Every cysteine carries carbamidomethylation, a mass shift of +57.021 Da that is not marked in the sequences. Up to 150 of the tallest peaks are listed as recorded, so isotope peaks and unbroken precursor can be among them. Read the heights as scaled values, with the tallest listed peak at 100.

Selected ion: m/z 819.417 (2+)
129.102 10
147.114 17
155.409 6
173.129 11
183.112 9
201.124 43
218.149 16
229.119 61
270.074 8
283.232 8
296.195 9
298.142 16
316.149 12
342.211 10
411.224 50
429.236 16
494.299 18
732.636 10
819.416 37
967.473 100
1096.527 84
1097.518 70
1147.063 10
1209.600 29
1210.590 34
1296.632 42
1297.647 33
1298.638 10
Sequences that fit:
1. LDLSIESEEQYLAK: very strong
Elemental formula: C72H116N16O27
Monoisotopic mass: 1636.8196 Da
Observed mass: 1636.819 Da
Explained peaks: y1-H2O (129.102); y1 (147.114); a2 (201.124); y2 (218.149); b2 (229.119); int DLS-H2O (298.142); int DLS (316.149); b4-H2O (411.224); b4 (429.236); y4 (494.299); precursor^2 (819.416); y8 (967.473); y9 (1096.527); y10 (1209.600); y11 (1296.632)

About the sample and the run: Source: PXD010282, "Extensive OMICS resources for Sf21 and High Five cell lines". The study covers Spodoptera frugiperda and Trichoplusia ni. The sample: strain: High Five; material: cells; extract: tryptic peptides, high pH reversed-phase prefractionated; method: MaxQuant Andromeda peak list, HCD FTMS. The protease here was trypsin. Fragments with a clear isotope pattern were recalculated as singly charged ions.